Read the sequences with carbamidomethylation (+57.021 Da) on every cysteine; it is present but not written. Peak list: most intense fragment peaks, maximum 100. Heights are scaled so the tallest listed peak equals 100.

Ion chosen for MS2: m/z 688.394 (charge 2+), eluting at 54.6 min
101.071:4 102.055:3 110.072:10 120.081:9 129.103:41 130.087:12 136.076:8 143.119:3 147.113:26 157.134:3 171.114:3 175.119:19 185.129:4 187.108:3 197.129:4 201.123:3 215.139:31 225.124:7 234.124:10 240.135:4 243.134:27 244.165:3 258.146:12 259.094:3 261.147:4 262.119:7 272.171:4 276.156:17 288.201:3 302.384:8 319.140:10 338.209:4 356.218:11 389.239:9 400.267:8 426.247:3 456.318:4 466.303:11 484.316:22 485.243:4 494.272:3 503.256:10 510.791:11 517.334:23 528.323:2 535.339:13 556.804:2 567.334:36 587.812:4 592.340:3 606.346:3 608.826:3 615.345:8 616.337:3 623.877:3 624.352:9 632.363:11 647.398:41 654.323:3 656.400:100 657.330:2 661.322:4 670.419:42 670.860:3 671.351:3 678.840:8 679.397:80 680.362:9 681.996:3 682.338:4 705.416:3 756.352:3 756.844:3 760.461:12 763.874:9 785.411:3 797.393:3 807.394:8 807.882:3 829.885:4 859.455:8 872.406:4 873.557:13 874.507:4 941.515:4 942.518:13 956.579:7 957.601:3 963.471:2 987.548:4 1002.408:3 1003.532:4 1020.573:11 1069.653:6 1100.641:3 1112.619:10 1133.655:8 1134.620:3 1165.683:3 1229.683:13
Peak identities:
| m/z | ion |
|---|---|
| 147.113 | y1 +K |
| 276.156 | y2 +E |
| 389.239 | y3 +L |
| 517.334 | y4 +K |
| 632.363 | y5 +D |
| 760.461 | y6 +K |
| 1020.573 | y8 +M(ox)L |
| 510.791 | y8++ |
| 1133.655 | y9 +L |
| 567.334 | y9++ |
| 623.877 | y10++ +I |
| 243.134 | b2 +EI |
| 356.218 | b3 +L |
| 503.256 | b4 +M(ox) |
| 616.337 | b5 +L |
| 859.455 | b7 +KD |
| 987.548 | b8 +K |
| 1100.641 | b9 +L |
| 1229.683 | b10 +E |
| 615.345 | b10++ |
| 129.103 | y1-H2O |
| 130.087 | y1-NH3 |
| 258.146 | y2-H2O |
| 956.579 | y8-CH4SO |
| 535.339 | y9-CH4SO++ |
| 225.124 | b2-H2O |
| 338.209 | b3-H2O |
| 485.243 | b4-H2O |
| 1165.683 | b10-CH4SO |
| 606.346 | b10-H2O++ |
| 102.055 | a1 |
| 215.139 | a2 |
| 656.400 | precursor-CH4SO++ |
| 679.397 | precursor-H2O++ |
Proposed sequence: EILM(ox)LKDKLEK (confidence 99%)
Calculated mass: 1374.7792 Da; Bond coverage: 10 of 10; Organism: Homo sapiens; Residues whose order the peaks leave open: none

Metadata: Organism: Homo sapiens. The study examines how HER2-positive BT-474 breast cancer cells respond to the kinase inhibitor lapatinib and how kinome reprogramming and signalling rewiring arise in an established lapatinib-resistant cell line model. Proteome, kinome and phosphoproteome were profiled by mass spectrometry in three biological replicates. Proteolytic enzyme: trypsin. Fragmentation mode: HCD.